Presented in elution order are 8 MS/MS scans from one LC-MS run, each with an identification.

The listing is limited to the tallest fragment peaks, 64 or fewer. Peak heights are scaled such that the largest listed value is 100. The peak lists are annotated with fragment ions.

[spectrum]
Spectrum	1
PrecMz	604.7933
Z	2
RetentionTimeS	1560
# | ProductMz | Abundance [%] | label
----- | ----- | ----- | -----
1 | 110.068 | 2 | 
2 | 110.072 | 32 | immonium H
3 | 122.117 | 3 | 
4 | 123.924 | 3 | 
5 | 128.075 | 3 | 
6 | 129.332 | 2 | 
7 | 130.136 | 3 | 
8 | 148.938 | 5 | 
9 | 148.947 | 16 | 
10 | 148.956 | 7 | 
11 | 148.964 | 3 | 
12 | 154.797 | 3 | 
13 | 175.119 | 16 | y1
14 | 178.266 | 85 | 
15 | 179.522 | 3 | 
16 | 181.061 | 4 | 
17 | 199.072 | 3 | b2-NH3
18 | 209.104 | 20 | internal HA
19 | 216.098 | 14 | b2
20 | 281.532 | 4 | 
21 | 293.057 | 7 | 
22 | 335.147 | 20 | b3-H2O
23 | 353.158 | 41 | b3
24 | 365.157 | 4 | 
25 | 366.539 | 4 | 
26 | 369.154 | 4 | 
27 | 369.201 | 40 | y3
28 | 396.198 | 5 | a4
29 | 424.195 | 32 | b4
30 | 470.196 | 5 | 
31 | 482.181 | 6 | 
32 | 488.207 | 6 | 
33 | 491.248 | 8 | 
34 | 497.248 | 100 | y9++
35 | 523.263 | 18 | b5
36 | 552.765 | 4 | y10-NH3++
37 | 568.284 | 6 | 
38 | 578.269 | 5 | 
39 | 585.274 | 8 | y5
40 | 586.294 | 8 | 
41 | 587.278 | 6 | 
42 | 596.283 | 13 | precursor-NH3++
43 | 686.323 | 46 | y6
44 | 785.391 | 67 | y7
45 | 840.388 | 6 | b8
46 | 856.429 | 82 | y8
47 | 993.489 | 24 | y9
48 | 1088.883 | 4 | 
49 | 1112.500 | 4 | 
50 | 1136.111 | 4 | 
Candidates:
  SQHAVTTDGHR (prob. 0.99)
Precursor error: +2.2 ppm; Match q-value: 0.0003; From protein: Porphobilinogen deaminase (hemC, Q2K3D6); Residues: 272-282

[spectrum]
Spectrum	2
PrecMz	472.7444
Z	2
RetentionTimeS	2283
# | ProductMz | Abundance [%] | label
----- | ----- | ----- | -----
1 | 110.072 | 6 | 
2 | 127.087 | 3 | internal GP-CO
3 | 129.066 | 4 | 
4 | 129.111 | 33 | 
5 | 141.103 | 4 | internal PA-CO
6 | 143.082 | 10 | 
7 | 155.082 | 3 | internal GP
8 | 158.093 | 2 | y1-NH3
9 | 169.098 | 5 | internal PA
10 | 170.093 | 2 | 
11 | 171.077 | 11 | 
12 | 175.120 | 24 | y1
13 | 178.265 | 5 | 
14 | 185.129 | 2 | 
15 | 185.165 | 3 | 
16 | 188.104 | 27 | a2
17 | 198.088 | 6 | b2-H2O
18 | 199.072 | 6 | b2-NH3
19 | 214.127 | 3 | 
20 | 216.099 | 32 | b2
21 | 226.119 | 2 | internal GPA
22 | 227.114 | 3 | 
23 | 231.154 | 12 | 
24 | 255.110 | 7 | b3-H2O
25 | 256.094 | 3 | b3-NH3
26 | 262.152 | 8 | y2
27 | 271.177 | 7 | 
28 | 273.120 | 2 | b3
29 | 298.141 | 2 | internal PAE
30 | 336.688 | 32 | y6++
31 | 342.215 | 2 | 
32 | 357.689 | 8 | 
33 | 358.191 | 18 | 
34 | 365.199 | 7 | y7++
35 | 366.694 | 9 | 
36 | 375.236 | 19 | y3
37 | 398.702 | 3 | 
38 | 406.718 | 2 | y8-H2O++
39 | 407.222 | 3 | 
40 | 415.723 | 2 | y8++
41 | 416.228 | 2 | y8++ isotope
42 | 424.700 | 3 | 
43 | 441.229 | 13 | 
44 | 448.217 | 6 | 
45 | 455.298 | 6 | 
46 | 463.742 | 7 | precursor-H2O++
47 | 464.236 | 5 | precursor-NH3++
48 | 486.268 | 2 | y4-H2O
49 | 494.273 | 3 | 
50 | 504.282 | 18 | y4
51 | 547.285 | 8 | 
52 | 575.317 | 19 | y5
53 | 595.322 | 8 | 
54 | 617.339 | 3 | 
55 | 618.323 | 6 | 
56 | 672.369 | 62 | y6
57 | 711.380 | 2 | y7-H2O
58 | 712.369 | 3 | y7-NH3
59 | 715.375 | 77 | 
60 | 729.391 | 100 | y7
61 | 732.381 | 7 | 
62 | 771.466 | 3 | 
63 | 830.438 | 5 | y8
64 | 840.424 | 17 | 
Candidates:
  NTGPAELSR (prob. 0.99)
Precursor error: +2.1 ppm; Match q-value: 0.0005; From protein: Glycerol kinase (glpKch2, Q2K5J8); Residues: 368-376

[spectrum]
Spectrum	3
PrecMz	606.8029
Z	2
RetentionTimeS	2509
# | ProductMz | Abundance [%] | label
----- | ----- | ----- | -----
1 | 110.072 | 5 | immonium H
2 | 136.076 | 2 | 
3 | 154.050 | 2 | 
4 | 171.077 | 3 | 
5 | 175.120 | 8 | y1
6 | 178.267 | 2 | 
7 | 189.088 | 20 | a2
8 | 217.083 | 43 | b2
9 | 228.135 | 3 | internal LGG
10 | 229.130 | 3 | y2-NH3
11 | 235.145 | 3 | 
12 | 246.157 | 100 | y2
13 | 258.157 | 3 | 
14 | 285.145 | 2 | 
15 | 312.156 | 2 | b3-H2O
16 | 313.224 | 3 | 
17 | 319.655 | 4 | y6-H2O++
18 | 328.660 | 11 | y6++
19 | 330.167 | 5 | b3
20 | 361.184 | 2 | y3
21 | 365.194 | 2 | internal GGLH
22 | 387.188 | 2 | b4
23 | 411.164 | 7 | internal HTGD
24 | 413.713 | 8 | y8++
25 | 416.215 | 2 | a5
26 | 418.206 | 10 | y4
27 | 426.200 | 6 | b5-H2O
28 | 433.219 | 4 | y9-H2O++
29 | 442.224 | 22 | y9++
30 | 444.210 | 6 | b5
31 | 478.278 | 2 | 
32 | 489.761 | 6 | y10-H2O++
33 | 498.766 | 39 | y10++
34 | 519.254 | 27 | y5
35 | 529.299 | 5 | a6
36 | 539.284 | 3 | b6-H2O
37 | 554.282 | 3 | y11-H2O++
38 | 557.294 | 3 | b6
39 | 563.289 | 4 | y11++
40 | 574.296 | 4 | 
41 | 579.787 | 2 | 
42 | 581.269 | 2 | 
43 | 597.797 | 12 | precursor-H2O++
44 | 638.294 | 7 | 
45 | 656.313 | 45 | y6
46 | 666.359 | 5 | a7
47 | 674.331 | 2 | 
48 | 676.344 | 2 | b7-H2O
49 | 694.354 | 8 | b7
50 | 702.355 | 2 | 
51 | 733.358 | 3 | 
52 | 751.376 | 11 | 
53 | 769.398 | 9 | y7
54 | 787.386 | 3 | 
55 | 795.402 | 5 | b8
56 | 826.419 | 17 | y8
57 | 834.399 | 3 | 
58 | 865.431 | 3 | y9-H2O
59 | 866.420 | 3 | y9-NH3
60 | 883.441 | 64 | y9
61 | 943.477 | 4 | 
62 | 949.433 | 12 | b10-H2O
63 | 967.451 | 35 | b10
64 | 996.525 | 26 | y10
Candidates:
  SELGGLHTGDAR (prob. 0.99)
Precursor error: +1.5 ppm; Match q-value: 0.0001; From protein: Sulfate adenylyltransferase subunit 1 (cysN, Q2KB49); Residues: 440-451

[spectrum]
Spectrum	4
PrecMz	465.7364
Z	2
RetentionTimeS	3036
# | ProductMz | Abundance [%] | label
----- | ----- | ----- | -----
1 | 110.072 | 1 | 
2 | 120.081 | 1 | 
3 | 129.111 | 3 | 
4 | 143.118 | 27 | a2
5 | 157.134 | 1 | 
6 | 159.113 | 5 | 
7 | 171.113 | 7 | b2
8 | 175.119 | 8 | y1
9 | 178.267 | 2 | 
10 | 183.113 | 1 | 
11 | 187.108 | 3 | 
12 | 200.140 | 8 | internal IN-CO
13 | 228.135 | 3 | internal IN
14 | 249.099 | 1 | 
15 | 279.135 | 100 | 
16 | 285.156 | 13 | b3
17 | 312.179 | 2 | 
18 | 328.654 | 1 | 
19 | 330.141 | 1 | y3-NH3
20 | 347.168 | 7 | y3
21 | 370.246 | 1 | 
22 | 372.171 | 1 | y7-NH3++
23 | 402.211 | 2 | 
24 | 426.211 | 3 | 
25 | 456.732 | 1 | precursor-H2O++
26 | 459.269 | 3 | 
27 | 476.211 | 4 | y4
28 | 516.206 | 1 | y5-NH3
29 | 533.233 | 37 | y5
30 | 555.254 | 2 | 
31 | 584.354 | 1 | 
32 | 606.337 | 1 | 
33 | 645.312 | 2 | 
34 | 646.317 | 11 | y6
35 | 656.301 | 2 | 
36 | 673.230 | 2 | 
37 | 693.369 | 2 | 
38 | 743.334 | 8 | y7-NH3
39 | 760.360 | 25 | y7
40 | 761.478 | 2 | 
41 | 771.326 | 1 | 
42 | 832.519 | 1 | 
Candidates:
  GINLGEGDR (prob. 0.99)
Precursor error: +1.7 ppm; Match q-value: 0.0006; From protein: DNA gyrase subunit A (gyrA, Q2K8E2); Residues: 694-702
Another precursor seems to contribute: RGPDEM[+15.9949]SFANVR (3+), giving b4 426.211, y4 459.269, b5 555.254, y5 606.337, y6 693.369

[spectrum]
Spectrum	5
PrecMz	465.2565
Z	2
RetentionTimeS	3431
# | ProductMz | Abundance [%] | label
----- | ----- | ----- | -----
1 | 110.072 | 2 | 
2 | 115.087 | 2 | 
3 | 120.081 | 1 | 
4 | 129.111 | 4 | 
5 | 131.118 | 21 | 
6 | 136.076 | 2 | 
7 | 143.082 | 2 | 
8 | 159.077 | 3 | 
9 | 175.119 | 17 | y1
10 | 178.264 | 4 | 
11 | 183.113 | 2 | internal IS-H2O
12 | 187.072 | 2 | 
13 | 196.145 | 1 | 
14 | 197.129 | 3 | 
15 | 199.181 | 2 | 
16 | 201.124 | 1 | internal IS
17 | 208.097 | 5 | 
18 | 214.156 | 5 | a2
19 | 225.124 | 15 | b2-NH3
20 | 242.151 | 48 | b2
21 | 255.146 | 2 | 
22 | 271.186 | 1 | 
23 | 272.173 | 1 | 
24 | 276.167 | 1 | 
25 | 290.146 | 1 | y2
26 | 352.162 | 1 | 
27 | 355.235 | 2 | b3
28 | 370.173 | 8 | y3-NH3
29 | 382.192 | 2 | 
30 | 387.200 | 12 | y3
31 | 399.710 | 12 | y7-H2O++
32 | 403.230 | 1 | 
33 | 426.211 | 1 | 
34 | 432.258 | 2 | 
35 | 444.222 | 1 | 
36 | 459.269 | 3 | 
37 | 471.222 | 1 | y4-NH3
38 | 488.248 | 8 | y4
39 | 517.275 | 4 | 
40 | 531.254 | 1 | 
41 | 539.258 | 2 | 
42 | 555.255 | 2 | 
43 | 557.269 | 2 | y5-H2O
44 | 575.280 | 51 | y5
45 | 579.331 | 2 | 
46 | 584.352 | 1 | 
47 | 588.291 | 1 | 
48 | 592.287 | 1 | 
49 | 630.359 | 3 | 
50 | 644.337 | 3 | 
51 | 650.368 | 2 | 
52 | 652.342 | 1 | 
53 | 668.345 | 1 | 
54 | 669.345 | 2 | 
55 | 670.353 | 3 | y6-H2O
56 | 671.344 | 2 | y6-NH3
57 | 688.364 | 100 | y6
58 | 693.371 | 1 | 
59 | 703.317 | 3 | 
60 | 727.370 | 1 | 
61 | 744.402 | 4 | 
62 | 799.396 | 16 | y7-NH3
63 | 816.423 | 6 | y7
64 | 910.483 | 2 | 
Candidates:
  LQISTPDR (prob. 0.99)
Precursor error: +0.7 ppm; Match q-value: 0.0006; From protein: Beta-1,2-glucan production associated transmembrane protein (ndvB, Q2K345); Residues: 2344-2351

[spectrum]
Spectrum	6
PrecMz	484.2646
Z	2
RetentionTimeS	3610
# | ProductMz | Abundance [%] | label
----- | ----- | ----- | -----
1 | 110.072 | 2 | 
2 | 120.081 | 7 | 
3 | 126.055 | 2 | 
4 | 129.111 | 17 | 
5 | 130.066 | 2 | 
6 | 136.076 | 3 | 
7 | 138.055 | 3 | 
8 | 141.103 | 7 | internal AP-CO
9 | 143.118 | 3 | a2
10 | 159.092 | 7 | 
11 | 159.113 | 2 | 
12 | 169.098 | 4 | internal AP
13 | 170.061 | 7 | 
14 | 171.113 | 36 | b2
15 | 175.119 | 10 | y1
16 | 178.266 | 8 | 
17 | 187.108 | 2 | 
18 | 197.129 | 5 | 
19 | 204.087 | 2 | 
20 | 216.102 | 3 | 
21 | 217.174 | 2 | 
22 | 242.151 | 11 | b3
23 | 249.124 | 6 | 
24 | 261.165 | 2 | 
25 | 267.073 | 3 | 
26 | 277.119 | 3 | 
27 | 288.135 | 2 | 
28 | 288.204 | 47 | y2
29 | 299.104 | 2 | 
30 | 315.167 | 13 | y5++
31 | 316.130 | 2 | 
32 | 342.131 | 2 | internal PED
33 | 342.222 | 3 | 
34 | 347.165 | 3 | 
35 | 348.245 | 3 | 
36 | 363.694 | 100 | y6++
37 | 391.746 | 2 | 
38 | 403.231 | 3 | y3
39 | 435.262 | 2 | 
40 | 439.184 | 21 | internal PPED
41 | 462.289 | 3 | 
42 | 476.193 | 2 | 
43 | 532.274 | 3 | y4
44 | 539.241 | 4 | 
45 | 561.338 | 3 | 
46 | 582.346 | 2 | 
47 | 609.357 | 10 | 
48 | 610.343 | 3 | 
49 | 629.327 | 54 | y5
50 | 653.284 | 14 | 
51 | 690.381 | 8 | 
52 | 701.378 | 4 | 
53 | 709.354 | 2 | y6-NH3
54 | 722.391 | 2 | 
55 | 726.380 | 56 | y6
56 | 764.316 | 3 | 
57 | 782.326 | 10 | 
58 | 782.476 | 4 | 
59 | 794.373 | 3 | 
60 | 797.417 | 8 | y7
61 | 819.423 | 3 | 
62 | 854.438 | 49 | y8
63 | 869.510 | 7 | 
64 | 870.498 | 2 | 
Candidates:
  IGAPPEDIR (prob. 0.99)
Precursor error: +1.2 ppm; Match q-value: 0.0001; From protein: GguC protein (gguC, Q2K5F8); Residues: 249-257

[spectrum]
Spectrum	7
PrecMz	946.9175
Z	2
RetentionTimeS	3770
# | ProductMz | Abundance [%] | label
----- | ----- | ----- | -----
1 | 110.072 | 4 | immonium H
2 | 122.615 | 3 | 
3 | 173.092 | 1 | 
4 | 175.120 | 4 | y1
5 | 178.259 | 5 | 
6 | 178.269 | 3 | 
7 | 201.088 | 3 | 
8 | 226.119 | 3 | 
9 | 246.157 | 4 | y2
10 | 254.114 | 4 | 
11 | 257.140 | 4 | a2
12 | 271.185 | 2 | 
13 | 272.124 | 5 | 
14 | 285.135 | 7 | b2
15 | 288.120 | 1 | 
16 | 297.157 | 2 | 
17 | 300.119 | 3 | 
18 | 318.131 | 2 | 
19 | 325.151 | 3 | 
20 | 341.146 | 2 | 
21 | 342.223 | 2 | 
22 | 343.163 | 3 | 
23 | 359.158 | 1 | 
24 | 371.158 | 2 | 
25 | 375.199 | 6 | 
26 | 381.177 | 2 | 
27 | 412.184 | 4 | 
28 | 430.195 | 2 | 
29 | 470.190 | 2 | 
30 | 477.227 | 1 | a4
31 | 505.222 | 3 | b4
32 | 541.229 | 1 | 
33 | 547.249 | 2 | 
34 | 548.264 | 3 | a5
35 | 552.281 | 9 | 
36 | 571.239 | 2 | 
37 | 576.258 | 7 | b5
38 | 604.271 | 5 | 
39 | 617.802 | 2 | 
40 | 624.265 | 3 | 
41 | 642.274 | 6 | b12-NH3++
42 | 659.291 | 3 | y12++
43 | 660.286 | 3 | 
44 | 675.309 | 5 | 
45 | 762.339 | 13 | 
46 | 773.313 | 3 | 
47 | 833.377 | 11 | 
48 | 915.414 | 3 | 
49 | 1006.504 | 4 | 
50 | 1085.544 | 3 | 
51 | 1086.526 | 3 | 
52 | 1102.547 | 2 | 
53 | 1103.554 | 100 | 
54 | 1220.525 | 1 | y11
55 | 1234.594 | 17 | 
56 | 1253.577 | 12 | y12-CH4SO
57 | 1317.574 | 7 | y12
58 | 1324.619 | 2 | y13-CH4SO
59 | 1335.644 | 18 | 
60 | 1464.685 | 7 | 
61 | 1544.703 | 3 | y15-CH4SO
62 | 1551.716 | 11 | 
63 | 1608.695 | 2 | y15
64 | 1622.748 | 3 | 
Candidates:
  HFGYAPPEGQSEAEM[+15.9949]AR (prob. 0.90)
Precursor error: +2.4 ppm; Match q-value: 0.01; From protein: Probable alkanal monooxygenase (Bacterial liciferase alpha chain) like protein (RHE_CH02675, Q2K6U0); Residues: 123-139

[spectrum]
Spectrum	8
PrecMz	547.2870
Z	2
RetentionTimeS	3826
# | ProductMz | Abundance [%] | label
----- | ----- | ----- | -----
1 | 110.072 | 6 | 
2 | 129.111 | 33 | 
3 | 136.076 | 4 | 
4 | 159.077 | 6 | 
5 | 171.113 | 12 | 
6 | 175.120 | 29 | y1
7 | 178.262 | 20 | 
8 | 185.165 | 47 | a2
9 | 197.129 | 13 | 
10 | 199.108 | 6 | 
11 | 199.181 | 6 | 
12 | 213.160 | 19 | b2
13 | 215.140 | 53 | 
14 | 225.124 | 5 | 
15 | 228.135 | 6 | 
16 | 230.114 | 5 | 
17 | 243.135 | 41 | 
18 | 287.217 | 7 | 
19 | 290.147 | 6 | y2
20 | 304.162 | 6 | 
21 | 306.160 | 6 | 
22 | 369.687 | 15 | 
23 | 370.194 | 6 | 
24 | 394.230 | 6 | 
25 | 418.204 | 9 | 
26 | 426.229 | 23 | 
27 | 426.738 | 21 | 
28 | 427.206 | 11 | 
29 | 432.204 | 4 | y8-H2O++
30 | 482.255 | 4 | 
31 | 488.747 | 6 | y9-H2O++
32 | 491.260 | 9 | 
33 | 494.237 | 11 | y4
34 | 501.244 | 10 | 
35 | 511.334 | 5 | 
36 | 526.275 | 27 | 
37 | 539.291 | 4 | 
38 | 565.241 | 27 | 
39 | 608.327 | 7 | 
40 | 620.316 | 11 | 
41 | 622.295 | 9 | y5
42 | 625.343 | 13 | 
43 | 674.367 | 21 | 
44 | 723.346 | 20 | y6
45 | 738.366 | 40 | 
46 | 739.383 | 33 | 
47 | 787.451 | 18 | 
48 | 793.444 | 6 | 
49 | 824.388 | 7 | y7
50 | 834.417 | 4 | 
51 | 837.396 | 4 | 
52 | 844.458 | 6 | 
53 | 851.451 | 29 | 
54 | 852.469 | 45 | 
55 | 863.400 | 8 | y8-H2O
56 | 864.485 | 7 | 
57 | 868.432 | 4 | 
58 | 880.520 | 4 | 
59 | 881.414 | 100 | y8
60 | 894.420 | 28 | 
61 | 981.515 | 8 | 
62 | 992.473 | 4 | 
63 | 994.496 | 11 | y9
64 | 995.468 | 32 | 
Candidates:
  VLGTTQGFDR (prob. 0.99)
Precursor error: +2.8 ppm; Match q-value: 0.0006; From protein: Putative pyruvate, phosphate dikinase regulatory protein (RHE_CH00001, Q2KEA1); Residues: 214-223
Another precursor seems to contribute: LELNVVHDR (2+), giving b2 243.135, y3 427.206, y4 526.275, y5 625.343, y6 739.383, y7 852.469, y8 981.515

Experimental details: The sample material stems from Rhizobium etli CFN 42. Experimental condition: strain: CFN42; material: free-living cells; setting: free-living culture; time: 6 h growth; medium: minimal medium with ammonium chloride and succinate. Peptides were generated by digestion with trypsin. The measurements used LTQ as the mass spectrometer and HCD for fragmentation.